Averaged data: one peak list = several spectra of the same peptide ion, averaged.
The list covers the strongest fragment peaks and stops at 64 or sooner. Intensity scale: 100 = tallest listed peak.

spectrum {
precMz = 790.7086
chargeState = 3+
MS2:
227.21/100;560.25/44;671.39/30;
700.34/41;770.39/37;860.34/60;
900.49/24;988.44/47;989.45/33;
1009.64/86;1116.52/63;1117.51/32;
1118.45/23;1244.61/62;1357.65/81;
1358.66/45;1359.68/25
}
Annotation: 227.21 (b2), 700.34 (y5), 860.34 (y6), 988.44 (y7), 989.45 (y7 iso1), 1116.52 (y8), 1117.51 (y8 iso1), 1244.61 (y9), 1357.65 (y10), 1358.66 (y10 iso1)
Top candidate: LIQPSSC[Carbamidomethyl]QVLQQQC[Carbamidomethyl]C[Carbamidomethyl]HDLR
Match probability: 0.90
Chemical formula: C96H160N32O32S3; Theoretical neutral mass: 2369.1039 Da; From protein: 50 kDa gamma-zein (GRMZM2G138689, C0P381); Residues: 214-232; Organism: Zea mays; Residues the ladder does not order: Q3-V9, C15-R19

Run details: Derived from Zea mays. Ions fragmented via HCD. Expect fragment mass errors of up to 0.5 m/z.